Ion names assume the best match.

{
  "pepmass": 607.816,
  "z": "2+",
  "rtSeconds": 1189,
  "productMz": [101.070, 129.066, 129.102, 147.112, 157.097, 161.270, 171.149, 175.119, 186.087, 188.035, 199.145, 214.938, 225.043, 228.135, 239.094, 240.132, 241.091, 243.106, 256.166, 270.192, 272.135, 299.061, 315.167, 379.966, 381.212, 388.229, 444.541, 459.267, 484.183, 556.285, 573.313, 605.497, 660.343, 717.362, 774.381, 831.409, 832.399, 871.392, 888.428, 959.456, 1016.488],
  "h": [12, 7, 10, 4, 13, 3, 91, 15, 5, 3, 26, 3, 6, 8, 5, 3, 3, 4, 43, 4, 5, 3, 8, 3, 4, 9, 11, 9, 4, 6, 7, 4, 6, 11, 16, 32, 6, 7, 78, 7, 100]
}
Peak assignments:
101.070  int. GA-CO
129.066  int. GA
129.102  int. VG-CO
157.097  int. VG
171.149  a2
175.119  y1
186.087  int. NA
199.145  b2
228.135  int. VGA
243.106  int. GAGG
256.166  b3
272.135  y2-NH3
388.229  y3
459.267  y4
556.285  y5-NH3
573.313  y5
660.343  y6
717.362  y7
774.381  y8
831.409  y9
871.392  y10-NH3
888.428  y10
959.456  y11
1016.488  y12
Peptide call: VVGAGGGGSNAVNR
Estimated confidence: confident, 99%
Could also be: none
Modified residues: none
Matched intensity: 88%
Bond coverage: 11 of 13
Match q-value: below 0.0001
Observed mass: 1213.617 Da

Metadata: Experimental condition: material: cell pellet. The sample was digested using trypsin. Instrument: Q Exactive.